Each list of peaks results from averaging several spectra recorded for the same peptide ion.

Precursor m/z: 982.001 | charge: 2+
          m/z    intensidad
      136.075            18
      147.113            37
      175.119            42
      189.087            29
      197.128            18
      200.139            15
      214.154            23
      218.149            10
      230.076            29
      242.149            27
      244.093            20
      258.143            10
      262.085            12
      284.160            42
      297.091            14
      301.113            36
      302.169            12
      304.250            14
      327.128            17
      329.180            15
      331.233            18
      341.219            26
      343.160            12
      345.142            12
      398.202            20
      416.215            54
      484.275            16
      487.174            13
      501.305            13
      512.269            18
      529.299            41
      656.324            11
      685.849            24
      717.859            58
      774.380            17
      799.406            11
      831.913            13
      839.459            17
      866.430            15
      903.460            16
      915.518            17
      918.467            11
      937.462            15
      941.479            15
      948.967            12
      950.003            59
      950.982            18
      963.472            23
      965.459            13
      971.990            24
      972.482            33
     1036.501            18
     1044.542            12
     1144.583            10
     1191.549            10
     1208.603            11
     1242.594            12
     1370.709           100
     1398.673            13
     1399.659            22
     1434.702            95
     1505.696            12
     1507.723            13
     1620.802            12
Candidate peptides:
1) STLNLPETGFPM(+15.99)RGDLAK (0.99)
Elemental formula: C85H139N23O28S
Calculated mass: 1961.9881 Da
Share of listed intensity explained: 49%
Bonds covered: 9 of 17
Protein: Isoleucine--tRNA ligase (ileS, P00956)
Location: 6-23
Protein's organism: Escherichia coli
Order not shown by the fragments: S1-T2, P6-E7, T8-F10, P11-D15
Identified fragments:
147.113	y1
218.149	y2
331.233	y3
903.460	y8
1208.603	y11
1434.702	y13
717.859	y13^2
189.087	b2
302.169	b3
416.215	b4
529.299	b5
200.139	y2-H2O
1370.709	y13-CH4SO
685.849	y13-CH4SO^2
284.160	b3-H2O
398.202	b4-H2O
512.269	b5-NH3
501.305	a5
950.003	prec-CH4SO^2
329.180	int TLN
341.219	int LNL

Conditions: The biological source of the sample is Escherichia coli. Fragmented by HCD.